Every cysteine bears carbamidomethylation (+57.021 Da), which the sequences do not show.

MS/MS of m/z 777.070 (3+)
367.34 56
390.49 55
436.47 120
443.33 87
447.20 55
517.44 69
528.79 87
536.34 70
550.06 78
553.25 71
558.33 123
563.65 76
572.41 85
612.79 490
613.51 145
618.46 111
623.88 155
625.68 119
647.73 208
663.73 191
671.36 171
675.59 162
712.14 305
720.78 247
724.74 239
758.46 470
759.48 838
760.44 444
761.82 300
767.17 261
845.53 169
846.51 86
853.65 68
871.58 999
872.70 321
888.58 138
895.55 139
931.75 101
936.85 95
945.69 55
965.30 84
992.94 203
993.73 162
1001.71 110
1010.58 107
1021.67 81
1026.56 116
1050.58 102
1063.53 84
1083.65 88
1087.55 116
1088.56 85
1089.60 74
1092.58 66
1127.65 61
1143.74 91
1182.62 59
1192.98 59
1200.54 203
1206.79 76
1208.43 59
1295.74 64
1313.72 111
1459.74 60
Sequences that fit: {"[Formyl]-ADIVMTQTPASVSEPVGGTVTIK": "less likely, 35%"}
Neutral mass: 2328.188 Da
Fragment ions: 871.58 (y(9)+) | 759.48 (a(7)+) | 612.79 (b(12)-H2O++) | 872.70 (y(9)+ 13C) | 675.59 (y(7)+) | 888.58 (b(8)+) | 558.33 (b(5)+) | 436.47 (y(9)++) | 1087.55 (y(11)+) | 1026.56 (b(21)-H2O++) | 618.46 (y(6)+) | 1001.71 (y(20)++) | 1143.74 (b(11)+) | 443.33 (y(4)-NH3+) | 572.41 (b(11)++) | 1088.56 (y(11)+ 13C) | 563.65 (b(11)-H2O++) | 853.65 (y(9)-H2O+)

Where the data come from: The sample was obtained from Homo sapiens. Peptides were generated by digestion with trypsin. MS2 resolution: low (0.5 m/z tolerance).